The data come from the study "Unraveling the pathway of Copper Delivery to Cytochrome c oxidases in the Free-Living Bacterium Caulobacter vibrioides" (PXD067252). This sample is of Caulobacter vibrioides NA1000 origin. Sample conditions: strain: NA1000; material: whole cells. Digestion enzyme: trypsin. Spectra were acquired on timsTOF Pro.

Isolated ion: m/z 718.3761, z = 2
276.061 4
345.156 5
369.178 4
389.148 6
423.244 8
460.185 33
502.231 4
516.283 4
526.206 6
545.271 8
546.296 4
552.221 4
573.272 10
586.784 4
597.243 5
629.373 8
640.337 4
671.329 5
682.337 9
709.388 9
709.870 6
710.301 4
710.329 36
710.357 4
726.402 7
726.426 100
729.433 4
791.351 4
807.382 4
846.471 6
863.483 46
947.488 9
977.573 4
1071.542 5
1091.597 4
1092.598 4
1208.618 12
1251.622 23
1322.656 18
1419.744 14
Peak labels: 345.16 b3, 389.15 internal C(+57.02)DI, 460.19 b4, 516.28 y4, 526.21 internal C(+57.02)DIH, 545.27 a5, 546.30 y9++, 573.27 b5, 629.37 y5, 682.34 a6, 709.39 y6-NH3, 709.87 prec-NH3++, 710.33 b6, 726.43 y6, 807.38 b7, 863.48 y7, 1091.60 y9, 1092.60 y9 M+1, 1251.62 y10, 1322.66 y11
Candidate: IAC(+57.02)DIHPLNNLR, 99%
Mods: carbamidomethylation on C3
Theoretical neutral mass: 1434.7402 Da
Explained intensity: 75%
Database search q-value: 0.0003
Protein: Maleylpyruvate isomerase (CCNA_03683, A0A0H3CFM6)
Location: 101-112
Taxon: Caulobacter vibrioides
Residues the ladder does not order: N9-R12